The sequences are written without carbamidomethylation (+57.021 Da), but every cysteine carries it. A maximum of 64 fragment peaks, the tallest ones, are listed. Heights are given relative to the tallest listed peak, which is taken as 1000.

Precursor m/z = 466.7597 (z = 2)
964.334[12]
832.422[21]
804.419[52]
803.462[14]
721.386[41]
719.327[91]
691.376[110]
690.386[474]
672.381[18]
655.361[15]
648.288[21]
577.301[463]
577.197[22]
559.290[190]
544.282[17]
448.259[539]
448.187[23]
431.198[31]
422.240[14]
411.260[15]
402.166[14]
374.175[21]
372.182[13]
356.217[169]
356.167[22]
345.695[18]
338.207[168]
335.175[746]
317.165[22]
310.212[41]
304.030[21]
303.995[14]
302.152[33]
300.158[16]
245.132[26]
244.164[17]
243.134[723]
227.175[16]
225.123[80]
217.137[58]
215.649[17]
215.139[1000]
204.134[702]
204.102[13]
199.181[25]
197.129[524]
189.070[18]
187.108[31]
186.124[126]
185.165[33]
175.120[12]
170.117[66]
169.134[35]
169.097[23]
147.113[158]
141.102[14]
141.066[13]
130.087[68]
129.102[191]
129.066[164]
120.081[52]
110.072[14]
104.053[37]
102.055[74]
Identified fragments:
- y1 +K, 147.11
- y2 +G, 204.13
- y3 +M, 335.18
- y4 +I, 448.26
- y5 +E, 577.30
- y6 +L, 690.39
- y6++, 345.70
- y7 +I, 803.46
- b2 +EI, 243.13
- b3 +L, 356.22
- y1-H2O, 129.10
- y1-NH3, 130.09
- y2-H2O, 186.12
- y2-NH3, 187.11
- y3-H2O, 317.17
- y5-H2O, 559.29
- y6-H2O, 672.38
- b2-H2O, 225.12
- b3-H2O, 338.21
- a1, 102.06
- a2, 215.14
- int(MG), 189.07
- int(IL-CO), 199.18
- int(IM-CO), 217.14
- int(IL), 227.18
- int(IM), 245.13
- int(IMG), 302.15
- int(EIM-H2O), 356.17
- int(EIM), 374.18
- int(EIMG), 431.20
- immonium M, 104.05
Peptide candidates: {"EILEIMGK": 0.99}
Modified residues: none
Precursor mass error: -0.0 ppm
Backbone bonds with an ion: 7 of 7
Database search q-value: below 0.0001
Species: Helicobacter cinaedi

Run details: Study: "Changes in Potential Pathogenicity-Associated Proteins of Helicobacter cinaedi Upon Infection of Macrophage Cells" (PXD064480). Sample organism: Helicobacter cinaedi CCUG 18818 = ATCC BAA-847. The sample: strain: ATCC BAA-847. Enzymatic digestion was performed using trypsin. The mass spectrometer was Q Exactive HF.